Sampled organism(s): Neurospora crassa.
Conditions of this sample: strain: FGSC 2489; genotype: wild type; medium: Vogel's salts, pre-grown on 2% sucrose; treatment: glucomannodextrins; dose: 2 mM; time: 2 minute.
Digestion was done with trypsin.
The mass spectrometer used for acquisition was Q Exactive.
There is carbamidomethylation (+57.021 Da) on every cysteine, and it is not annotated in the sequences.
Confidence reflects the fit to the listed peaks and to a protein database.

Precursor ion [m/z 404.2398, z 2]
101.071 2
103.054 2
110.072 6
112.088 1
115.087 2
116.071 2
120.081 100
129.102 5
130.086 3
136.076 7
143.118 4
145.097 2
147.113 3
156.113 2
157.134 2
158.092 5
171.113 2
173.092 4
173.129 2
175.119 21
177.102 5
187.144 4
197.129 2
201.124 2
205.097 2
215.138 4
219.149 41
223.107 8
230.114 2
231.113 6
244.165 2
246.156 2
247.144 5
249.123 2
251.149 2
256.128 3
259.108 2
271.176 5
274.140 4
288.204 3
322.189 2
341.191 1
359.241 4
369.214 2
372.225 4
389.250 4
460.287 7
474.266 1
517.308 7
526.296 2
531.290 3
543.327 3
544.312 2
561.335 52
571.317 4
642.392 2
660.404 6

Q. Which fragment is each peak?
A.
175.119 → y(1)
288.204 → y(2)
389.250 → y(3)
460.287 → y(4)
561.335 → y(5)
660.404 → y(6)
247.144 → b(2)
158.092 → y(1)-NH3
271.176 → y(2)-NH3
372.225 → y(3)-NH3
543.327 → y(5)-H2O
544.312 → y(5)-NH3
642.392 → y(6)-H2O
322.189 → y(6)-NH3^2
219.149 → a(2)
145.097 → int. TA-CO
173.092 → int. TA
173.129 → int. VT-CO
187.144 → int. TL-CO
197.129 → int. TL-H2O
201.124 → int. VT
215.138 → int. TL
256.128 → int. TAT-H2O
274.140 → int. TAT
112.088 → imm(R-NH3)
120.081 → imm(F)

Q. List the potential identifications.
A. FVTATLR
P(correct): 99%

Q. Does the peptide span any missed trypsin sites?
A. No.

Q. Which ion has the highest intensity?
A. m/z 120.081, ion imm(F), the immonium ion of phenylalanine.

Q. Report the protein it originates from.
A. Isoflavone reductase (NCU07167, Q1K5W9), residues 215 to 221.